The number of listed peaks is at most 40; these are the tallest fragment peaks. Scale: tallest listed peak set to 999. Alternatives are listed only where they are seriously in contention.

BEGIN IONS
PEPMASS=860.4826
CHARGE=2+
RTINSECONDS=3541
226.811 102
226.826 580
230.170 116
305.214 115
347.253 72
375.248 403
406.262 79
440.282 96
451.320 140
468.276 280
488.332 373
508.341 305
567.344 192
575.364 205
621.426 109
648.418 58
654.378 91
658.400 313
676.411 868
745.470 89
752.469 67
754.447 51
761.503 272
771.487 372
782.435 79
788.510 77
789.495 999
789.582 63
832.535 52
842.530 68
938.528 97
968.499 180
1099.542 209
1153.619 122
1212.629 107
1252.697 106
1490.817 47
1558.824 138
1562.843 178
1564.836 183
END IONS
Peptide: [TMTpro]-YVSQGEMIGK[TMTpro]
Match confidence: 99%
Runners-up: nothing close
Chemical formula: C64[13C]14H128N14[15N]4O22S | Calculated mass: 1718.9522 Da | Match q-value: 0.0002 | Protein's organism: Bdellovibrio bacteriovorus | Neutral mass: 1718.951 Da | Stretches of unproven order: G5-E6
Identified fragments:
ion	m/z
intact tag	305.214
a1+	440.282
y1+	451.320
b1+	468.276
y2+	508.341
b2+	567.344
y3+	621.426
b3+	654.378
y4+	752.469
a4+	754.447
b4+	782.435
y6+	938.528
b6+	968.499
b7+	1099.542
y8+	1153.619
b8+	1212.629
y9+	1252.697

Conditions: Biological source: Bdellovibrio bacteriovorus HD100. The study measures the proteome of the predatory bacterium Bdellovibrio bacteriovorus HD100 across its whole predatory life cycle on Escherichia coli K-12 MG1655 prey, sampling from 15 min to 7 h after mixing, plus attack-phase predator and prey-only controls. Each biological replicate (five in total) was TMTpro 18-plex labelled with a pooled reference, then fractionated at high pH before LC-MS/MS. Experimental condition: strain: HD100 and K-12 MG1655; material: cell pellet; genotype: wild type; medium: Ca/HEPES buffer. The digest was prepared with trypsin. Tandem mass spectra were obtained on Orbitrap Fusion Lumos.